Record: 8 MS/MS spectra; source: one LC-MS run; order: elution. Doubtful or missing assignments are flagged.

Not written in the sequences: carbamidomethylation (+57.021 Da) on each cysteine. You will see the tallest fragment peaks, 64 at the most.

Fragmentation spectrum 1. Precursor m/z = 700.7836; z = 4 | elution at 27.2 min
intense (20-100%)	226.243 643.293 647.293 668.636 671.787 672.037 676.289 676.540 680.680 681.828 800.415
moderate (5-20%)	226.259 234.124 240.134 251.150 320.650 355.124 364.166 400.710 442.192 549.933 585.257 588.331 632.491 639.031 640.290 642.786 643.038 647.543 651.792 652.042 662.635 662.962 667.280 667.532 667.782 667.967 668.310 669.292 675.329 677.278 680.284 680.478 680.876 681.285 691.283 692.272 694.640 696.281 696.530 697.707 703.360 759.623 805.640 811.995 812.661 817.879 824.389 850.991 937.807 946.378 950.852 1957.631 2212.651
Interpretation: IHHHDSS[+79.9663]SSSES[+79.9663]EYEKPDSPSAVK [20%]; or IHHHDSSS[+79.9663]SSES[+79.9663]EYEKPDSPSAVK [15%]; or IHHHDSSS[+79.9663]SS[+79.9663]ESEYEKPDSPSAVK [15%]; or IHHHDSS[+79.9663]SSS[+79.9663]ESEYEKPDSPSAVK [15%]
Ions assigned (first sequence):
588.331 y6
703.360 y7 +D
800.415 y8 +P
400.710 y8^2+
675.329 y12^2+
251.150 b2 +IH
640.290 b5 +HHD
320.650 b5^2+
364.166 b6^2+ +S
817.879 y15-H3PO4^2+
442.192 b8-H3PO4^2+
676.289 p-H3PO4^4+
696.281 p-H2O^4+
696.530 p-NH3^4+
676.540 p-H3PO4^4+ isotope

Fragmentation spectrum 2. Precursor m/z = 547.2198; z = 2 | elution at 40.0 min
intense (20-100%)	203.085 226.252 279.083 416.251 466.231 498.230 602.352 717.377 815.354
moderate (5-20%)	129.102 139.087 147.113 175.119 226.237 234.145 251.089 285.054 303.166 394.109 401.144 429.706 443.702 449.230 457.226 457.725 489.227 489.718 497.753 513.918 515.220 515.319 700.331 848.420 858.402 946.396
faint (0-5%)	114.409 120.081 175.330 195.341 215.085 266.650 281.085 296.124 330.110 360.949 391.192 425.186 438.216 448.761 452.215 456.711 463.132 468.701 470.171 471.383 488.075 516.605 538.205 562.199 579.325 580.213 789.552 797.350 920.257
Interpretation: M[+15.9949]MDSVLS[+79.9663]SK [95%]
Ions assigned:
147.113 y1 +K
234.145 y2 +S
401.144 y3 +S[+79.9663]
700.331 y6 +SVL
815.354 y7 +D
946.396 y8 +M
279.083 b2 +M[+15.9949]M
394.109 b3 +D
580.213 b5 +SV
129.102 y1-H2O
303.166 y3-H3PO4
416.251 y4-H3PO4
515.319 y5-H3PO4
602.352 y6-H3PO4
717.377 y7-H3PO4
797.350 y7-H2O
848.420 y8-H3PO4
215.085 b2-CH4SO
330.110 b3-CH4SO
463.132 b4-H2O
562.199 b5-H2O
251.089 a2
498.230 p-H3PO4^2+
515.220 p-CH4SO^2+

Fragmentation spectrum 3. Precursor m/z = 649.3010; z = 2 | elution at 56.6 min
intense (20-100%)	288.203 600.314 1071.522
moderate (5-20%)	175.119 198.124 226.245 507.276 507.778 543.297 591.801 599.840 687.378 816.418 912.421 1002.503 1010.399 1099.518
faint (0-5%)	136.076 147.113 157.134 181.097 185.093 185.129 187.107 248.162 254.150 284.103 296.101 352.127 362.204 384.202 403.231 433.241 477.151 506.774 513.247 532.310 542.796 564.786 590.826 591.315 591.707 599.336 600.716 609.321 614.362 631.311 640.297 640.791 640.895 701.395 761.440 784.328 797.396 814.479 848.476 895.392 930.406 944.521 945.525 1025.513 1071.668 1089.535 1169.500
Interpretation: KS[+79.9663]WEGNLDIR [99%]
Ions assigned:
175.119 y1 +R
288.203 y2 +I
403.231 y3 +D
687.378 y6 +GNL
816.418 y7 +E
1002.503 y8 +W
1169.500 y9 +S[+79.9663]
296.101 b2 +KS[+79.9663]
1010.399 b8
1071.522 y9-H3PO4
198.124 b2-H3PO4
384.202 b3-H3PO4
513.247 b4-H3PO4
797.396 b7-H3PO4
912.421 b8-H3PO4
1025.513 b9-H3PO4
600.314 p-H3PO4^2+
640.297 p-H2O^2+
640.791 p-NH3^2+

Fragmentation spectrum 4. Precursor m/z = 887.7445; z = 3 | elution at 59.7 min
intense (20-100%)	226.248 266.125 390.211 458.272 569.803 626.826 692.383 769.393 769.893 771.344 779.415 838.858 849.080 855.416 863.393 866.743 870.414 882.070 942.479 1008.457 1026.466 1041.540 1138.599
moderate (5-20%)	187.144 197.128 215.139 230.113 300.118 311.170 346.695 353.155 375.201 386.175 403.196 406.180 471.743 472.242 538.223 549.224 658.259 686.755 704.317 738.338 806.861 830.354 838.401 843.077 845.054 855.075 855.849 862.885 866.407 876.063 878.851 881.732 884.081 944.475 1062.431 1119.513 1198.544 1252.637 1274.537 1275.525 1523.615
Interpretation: GAHSASM[+15.9949]IVSS[+79.9663]PSTNPVYSPHPSVR [80%]; or GAHSASM[+15.9949]IVS[+79.9663]SPSTNPVYSPHPSVR [15%]
Ions assigned (first sequence):
458.272 y4
692.383 y6 +PH
346.695 y6^2+
779.415 y7 +S
390.211 y7^2+
942.479 y8 +Y
471.743 y8^2+
1041.540 y9 +V
1138.599 y10 +P
569.803 y10^2+
1252.637 y11 +N
626.826 y11^2+
769.393 y14^2+ +PST
1119.513 y20^2+
1198.544 y22^2+ +SA
845.054 y23^3+ +H
266.125 b3 +GAH
353.155 b4 +S
658.259 b7 +ASM[+15.9949]
771.344 b8 +I
386.175 b8^2+
870.414 b9 +V
1523.615 b15
406.180 b5-H2O
1026.466 b11-H3PO4
855.075 p-H3PO4^3+
866.407 p-CH4SO^3+
881.732 p-H2O^3+
882.070 p-NH3^3+
197.128 int PV
311.170 int NPV
472.242 y8^2+ isotope
769.893 y14^2+ isotope
855.416 p-H3PO4^3+ isotope
866.743 p-CH4SO^3+ isotope

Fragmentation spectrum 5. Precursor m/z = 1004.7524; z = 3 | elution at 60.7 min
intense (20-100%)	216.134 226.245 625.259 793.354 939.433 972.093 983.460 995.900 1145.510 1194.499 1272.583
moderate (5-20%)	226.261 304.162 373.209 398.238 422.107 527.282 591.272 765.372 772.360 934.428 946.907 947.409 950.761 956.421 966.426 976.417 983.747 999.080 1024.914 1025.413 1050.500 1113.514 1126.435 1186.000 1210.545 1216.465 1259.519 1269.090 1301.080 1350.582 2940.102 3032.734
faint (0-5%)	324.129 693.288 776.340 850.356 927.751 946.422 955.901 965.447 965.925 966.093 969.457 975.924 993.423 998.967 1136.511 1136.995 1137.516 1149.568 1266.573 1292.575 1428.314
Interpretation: SKS[+79.9663]LEPLEAEQAVS[+79.9663]EKEM[+15.9949]GSDGTEER [85%]
Ions assigned:
304.162 y2 +ER
591.272 y5 +GTE
850.356 y8 +GSD
1126.435 y10 +EM[+15.9949]
1024.914 y18^2+
1194.499 y21^2+ +PLE
216.134 b2 +SK
625.259 b5 +S[+79.9663]LE
1292.575 b11
776.340 y14-H3PO4^2+
975.924 y18-H3PO4^2+
1145.510 y21-H3PO4^2+
1266.573 y23-H3PO4^2+
398.238 b4-H3PO4
527.282 b5-H3PO4
946.422 b8-H2O
947.409 b8-NH3
972.093 p-H3PO4^3+
999.080 p-NH3^3+
1025.413 y18^2+ isotope

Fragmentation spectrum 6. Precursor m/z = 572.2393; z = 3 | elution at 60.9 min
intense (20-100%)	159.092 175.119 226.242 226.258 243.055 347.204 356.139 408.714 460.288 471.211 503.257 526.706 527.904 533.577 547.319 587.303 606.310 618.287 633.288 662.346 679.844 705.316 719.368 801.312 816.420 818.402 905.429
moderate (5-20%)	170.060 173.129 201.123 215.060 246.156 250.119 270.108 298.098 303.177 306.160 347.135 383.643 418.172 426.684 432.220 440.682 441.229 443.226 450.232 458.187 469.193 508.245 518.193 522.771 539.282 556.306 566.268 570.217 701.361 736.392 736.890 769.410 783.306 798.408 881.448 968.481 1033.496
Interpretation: WFHCST[+79.9663]PGDSLTAR [80%]; or WFHCS[+79.9663]TPGDSLTAR [15%]
Ions assigned (first sequence):
175.119 y1 +R
246.156 y2 +A
347.204 y3 +T
460.288 y4 +L
547.319 y5 +S
662.346 y6 +D
719.368 y7 +G
816.420 y8 +P
408.714 y8^2+
471.211 b3 +WFH
701.361 y7-H2O
798.408 y8-H2O
450.232 y9-H3PO4^2+
801.312 b6-H3PO4
306.160 a2
270.108 int PGD
159.092 immonium W
Probably mixed in: QISNLQQSISDAEQR (3+, m/z 572.95): y2 303.177, y3 432.220, b4 443.226, y4 503.257, b5 556.306, y5 618.287, y6 705.316, y7 818.402, y8 905.429, y9 1033.496

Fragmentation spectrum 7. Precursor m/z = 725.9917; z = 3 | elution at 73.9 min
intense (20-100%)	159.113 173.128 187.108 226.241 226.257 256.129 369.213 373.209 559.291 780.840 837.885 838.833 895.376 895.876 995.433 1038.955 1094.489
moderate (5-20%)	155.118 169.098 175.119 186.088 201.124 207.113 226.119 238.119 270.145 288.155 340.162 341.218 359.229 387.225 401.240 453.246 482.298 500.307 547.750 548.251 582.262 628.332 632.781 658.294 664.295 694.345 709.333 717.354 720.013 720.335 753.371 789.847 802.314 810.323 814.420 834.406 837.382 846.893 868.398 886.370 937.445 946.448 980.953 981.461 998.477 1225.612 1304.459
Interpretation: VSSILGQETS[+79.9663]PEDGHWPEK [99%]
Ions assigned:
373.209 y3 +PEK
559.291 y4 +W
753.371 y6 +GH
868.398 y7 +D
1094.489 y9 +PE
547.750 y9^2+
810.323 y13^2+
838.833 y14^2+ +G
895.376 y15^2+ +L
995.433 y17^2+ +SI
1038.955 y18^2+ +S
187.108 b2 +VS
387.225 b4 +SI
500.307 b5 +L
814.420 b8 +GQE
340.162 y5-NH3^2+
582.262 y10-H3PO4^2+
632.781 y11-H3PO4^2+
789.847 y14-H3PO4^2+
886.370 y15-H2O^2+
946.448 y17-H3PO4^2+
169.098 b2-H2O
256.129 b3-H2O
369.213 b4-H2O
482.298 b5-H2O
159.113 a2
359.229 a4
173.128 int SI-CO
186.088 int GQ
201.124 int SI
270.145 int SSI-H2O
288.155 int SSI
401.240 int SSIL
548.251 y9^2+ isotope
895.876 y15^2+ isotope

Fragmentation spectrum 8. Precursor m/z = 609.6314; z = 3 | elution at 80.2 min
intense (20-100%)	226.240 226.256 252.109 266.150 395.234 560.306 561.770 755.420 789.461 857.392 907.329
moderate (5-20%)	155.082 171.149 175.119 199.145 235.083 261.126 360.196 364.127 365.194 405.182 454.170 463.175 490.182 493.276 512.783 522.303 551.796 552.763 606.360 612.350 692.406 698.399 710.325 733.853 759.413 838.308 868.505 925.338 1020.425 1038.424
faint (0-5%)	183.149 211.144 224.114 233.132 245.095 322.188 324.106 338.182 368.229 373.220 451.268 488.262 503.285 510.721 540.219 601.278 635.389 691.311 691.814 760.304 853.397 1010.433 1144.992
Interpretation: RS[+79.9663]PSSQDSLPGIALYR [95%]
Ions assigned:
175.119 y1 +R
338.182 y2 +Y
451.268 y3 +L
522.303 y4 +A
635.389 y5 +I
692.406 y6 +G
789.461 y7 +P
395.234 y7^2+
324.106 b2 +RS[+79.9663]
838.308 b7
925.338 b8 +S
463.175 b8^2+
1038.424 b9 +L
490.182 b4-H2O
907.329 b8-H2O
454.170 b8-H2O^2+
1010.433 a9

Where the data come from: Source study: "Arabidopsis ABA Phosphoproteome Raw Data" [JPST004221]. Derived from Arabidopsis thaliana. The study tracks how the Arabidopsis phosphoproteome responds to abscisic acid over time in shoots and roots. Two-week-old wild-type Col-0 seedlings were treated with 50 µM ABA for 0, 15, 30 and 90 min, with three independent biological replicates per condition. Cleavage enzyme: trypsin. Spectra were recorded on Q Exactive using HCD fragmentation.